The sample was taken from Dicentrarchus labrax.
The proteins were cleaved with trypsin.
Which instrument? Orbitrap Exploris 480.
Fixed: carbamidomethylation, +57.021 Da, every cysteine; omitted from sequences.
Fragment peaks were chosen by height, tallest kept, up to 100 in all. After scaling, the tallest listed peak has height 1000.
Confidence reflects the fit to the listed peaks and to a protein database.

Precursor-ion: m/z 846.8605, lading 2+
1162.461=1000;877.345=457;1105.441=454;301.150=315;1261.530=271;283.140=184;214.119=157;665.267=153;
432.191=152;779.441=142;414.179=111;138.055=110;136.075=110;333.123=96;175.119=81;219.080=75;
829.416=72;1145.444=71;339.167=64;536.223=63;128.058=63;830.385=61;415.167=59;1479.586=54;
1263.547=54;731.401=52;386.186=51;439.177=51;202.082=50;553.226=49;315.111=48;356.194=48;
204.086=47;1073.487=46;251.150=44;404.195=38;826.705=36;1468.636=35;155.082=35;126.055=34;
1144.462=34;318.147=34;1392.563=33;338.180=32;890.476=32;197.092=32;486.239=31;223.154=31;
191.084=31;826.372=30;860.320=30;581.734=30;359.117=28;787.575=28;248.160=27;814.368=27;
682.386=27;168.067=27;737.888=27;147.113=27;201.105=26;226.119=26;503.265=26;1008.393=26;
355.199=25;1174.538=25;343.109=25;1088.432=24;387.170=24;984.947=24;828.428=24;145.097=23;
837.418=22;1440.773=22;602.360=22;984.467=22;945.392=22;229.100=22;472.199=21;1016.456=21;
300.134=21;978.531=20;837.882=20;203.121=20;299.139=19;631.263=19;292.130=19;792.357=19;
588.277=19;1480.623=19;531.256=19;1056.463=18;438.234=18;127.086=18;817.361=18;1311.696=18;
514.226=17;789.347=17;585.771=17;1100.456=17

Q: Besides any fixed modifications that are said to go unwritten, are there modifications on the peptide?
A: Modifications to report: none.

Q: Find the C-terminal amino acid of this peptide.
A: Arginine, symbol R.

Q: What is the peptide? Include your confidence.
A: VNSMVGPMPDESNCR (prob. 99%)

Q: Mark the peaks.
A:
y10: 1162.461
y7: 877.345
y9: 1105.441
b3: 301.150
y11: 1261.530
b3-H2O: 283.140
b2: 214.119
y5: 665.267
b4: 432.191
b4-H2O: 414.179
int NSM: 333.123
y1: 175.119
int SM: 219.080
y10-NH3: 1145.444
y4: 536.223
b4-NH3: 415.167
y7^2: 439.177
int NS: 202.082
y9^2: 553.226
int NSM-H2O: 315.111
a4: 404.195
int GP: 155.082
int SMV: 318.147
y12: 1392.563
b2-NH3: 197.092
int SM-CO: 191.084
y7-NH3: 860.320
y10^2: 581.734
int PM-CO: 201.105
a5: 503.265
y8: 1008.393
int PM: 229.100
y11^2: 631.263
b6: 588.277
b5: 531.256
int GP-CO: 127.086

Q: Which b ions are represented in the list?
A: b2, b3, b4, b5 and b6.

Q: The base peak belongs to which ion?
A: Ion: y10. m/z: 1162.461. Corresponds to the last 10 residues (GPMPDESNCR), charge 1+.